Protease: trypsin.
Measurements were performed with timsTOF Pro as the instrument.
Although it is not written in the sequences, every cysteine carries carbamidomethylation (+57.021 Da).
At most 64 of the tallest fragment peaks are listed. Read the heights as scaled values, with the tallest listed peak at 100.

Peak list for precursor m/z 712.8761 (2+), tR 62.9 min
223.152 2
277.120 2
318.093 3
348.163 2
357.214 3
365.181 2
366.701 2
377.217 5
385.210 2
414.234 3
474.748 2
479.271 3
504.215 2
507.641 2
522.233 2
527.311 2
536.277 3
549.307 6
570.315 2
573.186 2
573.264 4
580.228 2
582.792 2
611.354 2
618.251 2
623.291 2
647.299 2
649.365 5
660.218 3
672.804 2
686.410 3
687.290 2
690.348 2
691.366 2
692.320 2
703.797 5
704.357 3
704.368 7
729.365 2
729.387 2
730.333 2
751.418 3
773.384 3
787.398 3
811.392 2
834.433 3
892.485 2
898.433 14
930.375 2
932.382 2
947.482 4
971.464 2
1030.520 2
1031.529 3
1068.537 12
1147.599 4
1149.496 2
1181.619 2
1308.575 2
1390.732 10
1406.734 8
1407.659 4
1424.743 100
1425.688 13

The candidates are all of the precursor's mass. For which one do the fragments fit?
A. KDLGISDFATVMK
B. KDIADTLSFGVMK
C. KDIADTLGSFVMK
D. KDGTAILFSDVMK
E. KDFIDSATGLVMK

A fits best. Series b and y, matched ions: 12 for A, 5 for B, 5 for C, 3 for D and 3 for E.

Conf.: 0.99
Peak assignments: b3 357.21 | y3 377.22 | b4 414.23 | b5 527.31 | y5 549.31 | parent-NH3 2+ 704.37 | b7 729.39 | y7 811.39 | y8 898.43 | b9 947.48 | b10-H2O 1030.52 | y10 1068.54 | b11 1147.60 | y11 1181.62 | parent 1424.74